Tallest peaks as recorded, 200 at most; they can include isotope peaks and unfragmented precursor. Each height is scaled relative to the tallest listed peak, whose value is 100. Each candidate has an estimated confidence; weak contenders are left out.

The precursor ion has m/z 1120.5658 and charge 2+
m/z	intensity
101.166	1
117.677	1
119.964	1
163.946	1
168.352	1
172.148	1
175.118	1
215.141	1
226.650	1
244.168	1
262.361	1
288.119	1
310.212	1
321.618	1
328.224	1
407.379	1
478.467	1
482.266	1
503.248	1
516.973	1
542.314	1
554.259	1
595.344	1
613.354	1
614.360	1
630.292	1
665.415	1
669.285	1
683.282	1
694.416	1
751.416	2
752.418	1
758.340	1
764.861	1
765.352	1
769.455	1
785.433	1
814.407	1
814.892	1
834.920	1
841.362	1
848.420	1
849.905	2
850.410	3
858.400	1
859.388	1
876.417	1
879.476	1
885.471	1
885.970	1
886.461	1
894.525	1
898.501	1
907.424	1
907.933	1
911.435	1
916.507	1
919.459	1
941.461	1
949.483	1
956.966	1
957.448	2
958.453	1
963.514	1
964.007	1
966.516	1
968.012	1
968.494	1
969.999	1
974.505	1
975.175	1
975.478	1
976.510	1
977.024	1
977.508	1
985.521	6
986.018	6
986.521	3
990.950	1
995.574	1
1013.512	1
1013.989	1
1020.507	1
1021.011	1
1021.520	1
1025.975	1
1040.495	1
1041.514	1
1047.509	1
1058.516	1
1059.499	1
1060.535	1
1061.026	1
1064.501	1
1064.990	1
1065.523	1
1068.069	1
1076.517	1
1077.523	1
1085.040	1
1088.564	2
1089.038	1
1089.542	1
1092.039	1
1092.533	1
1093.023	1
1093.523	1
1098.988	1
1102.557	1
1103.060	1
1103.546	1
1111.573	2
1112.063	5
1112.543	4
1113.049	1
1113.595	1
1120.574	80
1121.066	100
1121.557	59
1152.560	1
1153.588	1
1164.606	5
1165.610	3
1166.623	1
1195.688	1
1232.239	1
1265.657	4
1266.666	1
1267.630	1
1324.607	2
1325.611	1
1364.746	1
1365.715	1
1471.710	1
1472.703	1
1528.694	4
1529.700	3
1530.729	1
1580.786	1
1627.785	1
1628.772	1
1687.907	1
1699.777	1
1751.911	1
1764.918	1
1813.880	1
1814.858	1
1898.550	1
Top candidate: LTIVDAVGFGDQINKDESYR
Confidence: 99%
Alternative assignments: none close
Precursor error: +2.2 ppm; Intensity explained: 59%; Cleavages seen: 13 of 19; Neutral mass: 2239.117 Da
Fragment assignments: y(1) = 175.118, b(2) = 215.141, b(3)-H2O = 310.212, b(3) = 328.224, b(5) = 542.314, y(4) = 554.259, b(6)-H2O = 595.344, b(6) = 613.354, b(6) iso1 = 614.360, y(5) = 669.285, b(7)-H2O = 694.416, y(13)++ = 764.861, b(8) = 769.455, y(14)++ = 814.407, b(16)-H2O++ = 834.920, y(15)++ = 849.905, y(15)++ iso1 = 850.410, b(9)-H2O = 898.501, y(16)++ = 907.424, y(16)++ iso1 = 907.933, y(7) = 911.435, b(9) = 916.507, y(17)++ = 956.966, y(18)++ = 1013.512, b(11) = 1088.564, precursor-H2O++ = 1111.573, precursor-NH3++ = 1112.063, precursor++ = 1120.574, precursor++ iso1 = 1121.066, y(9) = 1152.560, y(11) = 1324.607, y(11) iso1 = 1325.611, y(12) = 1471.710, y(12) iso1 = 1472.703, y(13) = 1528.694, y(13) iso1 = 1529.700, y(14) = 1627.785

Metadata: Sample conditions: run type: standard. Tandem mass spectra were obtained by HCD. Source: synthetic peptides.